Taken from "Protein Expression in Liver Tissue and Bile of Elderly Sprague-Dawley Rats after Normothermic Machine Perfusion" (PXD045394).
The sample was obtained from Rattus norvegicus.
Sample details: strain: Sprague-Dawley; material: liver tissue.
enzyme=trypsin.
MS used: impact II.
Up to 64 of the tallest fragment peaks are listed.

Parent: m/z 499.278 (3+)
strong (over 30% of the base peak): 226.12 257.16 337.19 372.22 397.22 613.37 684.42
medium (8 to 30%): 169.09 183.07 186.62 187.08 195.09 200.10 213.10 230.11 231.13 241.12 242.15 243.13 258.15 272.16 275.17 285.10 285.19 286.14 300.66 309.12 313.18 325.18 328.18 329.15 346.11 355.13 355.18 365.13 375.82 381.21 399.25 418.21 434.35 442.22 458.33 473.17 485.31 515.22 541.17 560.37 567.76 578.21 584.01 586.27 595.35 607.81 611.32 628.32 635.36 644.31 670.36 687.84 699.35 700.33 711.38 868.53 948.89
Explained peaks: 275.17 y2+, 372.22 y3+, 485.31 y4+, 613.37 y5+, 399.25 y7++, 868.53 y8+, 442.22 b5+, 628.32 b6+, 699.35 b7+, 257.16 y2-H2O+, 258.15 y2-NH3+, 230.11 a3+
Proposed sequence: AN(+0.98)AIAWALAQIPQK
Estimated probability: 0.95
Other possibilities: none
Modified residues: deamidation on N2 | Molecular formula: C69H110N18O19 | Calculated monoisotopic mass: 1494.8195 Da | Cleavages seen: 7 of 13 | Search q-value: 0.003 | Precursor neutral mass: 1494.812 Da | Order taken from the database: A1-A5, L8-A9, Q13-K14